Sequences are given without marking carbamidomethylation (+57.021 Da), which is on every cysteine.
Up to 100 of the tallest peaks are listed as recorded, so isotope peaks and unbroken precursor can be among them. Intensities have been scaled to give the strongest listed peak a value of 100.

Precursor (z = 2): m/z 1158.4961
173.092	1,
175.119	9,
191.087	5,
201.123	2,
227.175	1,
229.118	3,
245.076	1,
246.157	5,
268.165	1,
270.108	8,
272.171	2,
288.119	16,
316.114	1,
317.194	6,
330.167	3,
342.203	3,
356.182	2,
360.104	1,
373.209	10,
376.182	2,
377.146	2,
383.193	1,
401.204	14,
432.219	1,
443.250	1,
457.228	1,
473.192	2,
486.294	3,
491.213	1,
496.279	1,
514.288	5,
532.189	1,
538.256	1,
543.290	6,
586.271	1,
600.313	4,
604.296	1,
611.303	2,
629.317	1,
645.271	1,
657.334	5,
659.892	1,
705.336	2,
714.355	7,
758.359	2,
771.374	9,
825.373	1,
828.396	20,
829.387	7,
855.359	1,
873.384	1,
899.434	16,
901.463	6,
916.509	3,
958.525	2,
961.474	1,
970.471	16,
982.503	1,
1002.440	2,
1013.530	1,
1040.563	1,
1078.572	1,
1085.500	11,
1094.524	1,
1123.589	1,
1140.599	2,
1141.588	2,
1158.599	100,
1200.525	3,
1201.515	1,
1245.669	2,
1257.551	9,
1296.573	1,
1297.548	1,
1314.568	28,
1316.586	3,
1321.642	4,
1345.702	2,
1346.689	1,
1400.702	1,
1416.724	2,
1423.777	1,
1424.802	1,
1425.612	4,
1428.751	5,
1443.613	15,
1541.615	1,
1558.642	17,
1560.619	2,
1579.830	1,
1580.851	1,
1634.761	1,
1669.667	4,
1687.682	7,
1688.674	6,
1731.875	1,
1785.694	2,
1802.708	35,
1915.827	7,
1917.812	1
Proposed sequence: ATDLLDEDEGGDDAAGGGGGPEAAR
Probability: 99%
Alternatives: none
PTMs: none; Intensity explained: 63%; Bond coverage: 22 of 24; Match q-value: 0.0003; Species: Streptomyces rimosus; Precursor neutral mass: 2314.978 Da; Order not shown by the fragments: A1-T2, P21-E22
Fragment annotation: 175.119 y1 +R, 246.157 y2 +A, 317.194 y3 +A, 543.290 y5 +PE, 600.313 y6 +G, 657.334 y7 +G, 714.355 y8 +G, 771.374 y9 +G, 828.396 y10 +G, 899.434 y11 +A, 970.471 y12 +A, 1085.500 y13 +D, 1200.525 y14 +D, 1257.551 y15 +G, 1314.568 y16 +G, 1443.613 y17 +E, 1558.642 y18 +D, 1687.682 y19 +E, 1802.708 y20 +D, 173.092 b2 +AT, 288.119 b3 +D, 401.204 b4 +L, 514.288 b5 +L, 629.317 b6 +D, 758.359 b7 +E, 873.384 b8 +D, 1297.548 y16-NH3, 1425.612 y17-H2O, 1541.615 y18-NH3, 1669.667 y19-H2O, 1785.694 y20-NH3, 270.108 b3-H2O, 383.193 b4-H2O, 496.279 b5-H2O, 611.303 b6-H2O, 373.209 a4, 486.294 a5, 201.123 int(DL-CO), 227.175 int(LL), 229.118 int(DL), 245.076 int(DE), 330.167 int(TDL), 342.203 int(DLL), 360.104 int(DED), 443.250 int(TDLL), 457.228 int(DLLD), 473.192 int(LDED), 1688.674 y19 M+1

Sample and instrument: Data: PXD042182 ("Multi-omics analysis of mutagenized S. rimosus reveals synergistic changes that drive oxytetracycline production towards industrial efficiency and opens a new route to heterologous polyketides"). The sample was taken from Streptomyces rimosus subsp. rimosus. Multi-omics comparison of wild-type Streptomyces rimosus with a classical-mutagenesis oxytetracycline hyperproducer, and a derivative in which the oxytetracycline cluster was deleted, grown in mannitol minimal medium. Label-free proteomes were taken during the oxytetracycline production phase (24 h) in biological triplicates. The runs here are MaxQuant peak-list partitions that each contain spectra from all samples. Sample details: material: cells. Protease used: trypsin. Run on Q Exactive HF. Where isotope peaks gave a fragment's charge, it was converted to its singly charged m/z.